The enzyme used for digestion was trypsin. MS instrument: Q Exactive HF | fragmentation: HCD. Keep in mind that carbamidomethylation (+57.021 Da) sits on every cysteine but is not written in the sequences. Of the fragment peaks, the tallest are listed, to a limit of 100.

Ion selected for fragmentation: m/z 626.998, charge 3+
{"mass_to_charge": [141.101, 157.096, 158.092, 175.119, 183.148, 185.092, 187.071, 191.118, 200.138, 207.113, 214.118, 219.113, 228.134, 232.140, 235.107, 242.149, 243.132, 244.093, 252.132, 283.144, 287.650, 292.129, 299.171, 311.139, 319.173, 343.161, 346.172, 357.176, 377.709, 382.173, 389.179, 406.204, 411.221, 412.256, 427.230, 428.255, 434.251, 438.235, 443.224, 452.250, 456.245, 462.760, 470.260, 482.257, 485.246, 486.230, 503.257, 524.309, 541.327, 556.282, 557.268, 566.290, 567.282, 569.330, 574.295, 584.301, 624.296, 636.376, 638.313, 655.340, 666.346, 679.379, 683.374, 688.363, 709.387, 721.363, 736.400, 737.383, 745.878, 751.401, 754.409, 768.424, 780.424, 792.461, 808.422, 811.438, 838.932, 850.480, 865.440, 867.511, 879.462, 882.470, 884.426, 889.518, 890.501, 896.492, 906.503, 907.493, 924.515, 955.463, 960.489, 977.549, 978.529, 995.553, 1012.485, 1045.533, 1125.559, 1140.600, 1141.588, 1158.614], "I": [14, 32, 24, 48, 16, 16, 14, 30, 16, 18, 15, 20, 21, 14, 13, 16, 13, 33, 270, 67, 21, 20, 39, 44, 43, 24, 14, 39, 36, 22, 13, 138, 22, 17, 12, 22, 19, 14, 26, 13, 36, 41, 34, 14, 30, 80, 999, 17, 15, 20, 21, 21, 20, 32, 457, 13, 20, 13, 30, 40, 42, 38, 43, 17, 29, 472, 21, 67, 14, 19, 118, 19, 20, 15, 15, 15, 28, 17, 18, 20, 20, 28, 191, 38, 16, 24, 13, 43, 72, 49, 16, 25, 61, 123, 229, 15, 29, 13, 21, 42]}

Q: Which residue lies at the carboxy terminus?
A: Arginine (R).

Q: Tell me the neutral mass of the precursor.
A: First m/z − 1.00728, then × 3: 1877.972 Da.

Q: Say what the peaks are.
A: [(157.10, "b2"), (158.09, "y1-NH3"), (175.12, "y1"), (185.09, "int(PS)"), (187.07, "int(GE)"), (191.12, "int(FA-CO)"), (200.14, "int(LN-CO)"), (207.11, "int(AY-CO)"), (214.12, "b3"), (219.11, "int(FA)"), (228.13, "int(LN)"), (232.14, "y2"), (235.11, "int(AY)"), (242.15, "int(ALG)"), (243.13, "int(EL)"), (244.09, "int(GGE)"), (252.13, "y5++"), (283.14, "int(YF-CO)"), (287.65, "y6++"), (292.13, "int(GAY)"), (299.17, "int(LNA)"), (311.14, "int(YF)"), (319.17, "y3"), (343.16, "b4"), (357.18, "int(GGEL)"), (382.17, "int(AYF)"), (389.18, "y4-NH3"), (406.20, "y4"), (412.26, "int(LLNA)"), (438.24, "b5-H2O"), (456.25, "b5"), (470.26, "int(ELLN)"), (485.25, "y5-H2O"), (486.23, "y5-NH3"), (503.26, "y5"), (556.28, "y6-H2O"), (557.27, "y6-NH3"), (569.33, "b6"), (574.30, "y6"), (666.35, "b7-NH3"), (683.37, "b7"), (721.36, "y7"), (736.40, "b8-H2O"), (737.38, "b8-NH3"), (754.41, "b8"), (884.43, "y8"), (906.50, "b10-H2O"), (907.49, "b10-NH3"), (924.52, "b10"), (955.46, "y9"), (977.55, "b11-H2O"), (978.53, "b11-NH3"), (995.55, "b11"), (1012.49, "y10"), (1125.56, "y11"), (1140.60, "b12-H2O"), (1141.59, "b12-NH3"), (1158.61, "b12")]

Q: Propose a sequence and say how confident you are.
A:
#1 VGGELLNALGAYFAPSSGR | 99%

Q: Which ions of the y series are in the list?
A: y1, y2, y3, y4, y5, y6, y7, y8, y9, y10 and y11.

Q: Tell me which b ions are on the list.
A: b2, b3, b4, b5, b6, b7, b8, b10, b11 and b12.

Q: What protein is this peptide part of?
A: Jacalin-related lectin 36 (JAL36, Q9LIF8), residues 275 to 293 (other genes whose proteins hold it: 3).